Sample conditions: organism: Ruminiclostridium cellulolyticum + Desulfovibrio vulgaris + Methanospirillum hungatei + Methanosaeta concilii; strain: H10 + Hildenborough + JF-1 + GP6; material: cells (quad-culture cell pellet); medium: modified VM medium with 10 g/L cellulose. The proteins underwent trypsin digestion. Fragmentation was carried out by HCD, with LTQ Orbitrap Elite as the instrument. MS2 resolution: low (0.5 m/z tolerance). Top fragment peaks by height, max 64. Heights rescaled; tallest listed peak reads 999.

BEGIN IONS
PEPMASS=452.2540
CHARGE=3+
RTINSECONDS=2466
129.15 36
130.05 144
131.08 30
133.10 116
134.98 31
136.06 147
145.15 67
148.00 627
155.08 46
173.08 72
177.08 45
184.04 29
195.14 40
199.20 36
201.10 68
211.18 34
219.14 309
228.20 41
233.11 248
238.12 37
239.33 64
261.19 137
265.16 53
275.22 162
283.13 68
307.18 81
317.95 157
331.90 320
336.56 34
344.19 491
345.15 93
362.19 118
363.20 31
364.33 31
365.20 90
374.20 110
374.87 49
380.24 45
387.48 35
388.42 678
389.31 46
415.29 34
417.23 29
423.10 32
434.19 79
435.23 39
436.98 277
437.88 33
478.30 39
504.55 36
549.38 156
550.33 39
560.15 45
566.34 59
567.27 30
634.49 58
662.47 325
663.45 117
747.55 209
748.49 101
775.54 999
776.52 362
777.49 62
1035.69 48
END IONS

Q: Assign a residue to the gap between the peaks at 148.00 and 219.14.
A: For a gap of 71.14, the match is alanine (A), with residue mass 71.04.

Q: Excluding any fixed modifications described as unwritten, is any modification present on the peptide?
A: Modifications to report: none.

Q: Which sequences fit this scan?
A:
#1 ARHIALLPYTAE, 99%

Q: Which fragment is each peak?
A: 148.00: y1, 219.14: y2, 228.20: b2, 365.20: b3, 478.30: b4, 549.38: b5, 275.22: b5^2+, 662.47: b6, 331.90: b6^2+, 775.54: b7, 388.42: b7^2+, 436.98: b8^2+, 1035.69: b9, 130.05: y1-18, 201.10: y2-18, 211.18: b2-17, 747.55: a7, 136.06: immonium Y, 550.33: b5 isotope, 663.45: b6 isotope, 776.52: b7 isotope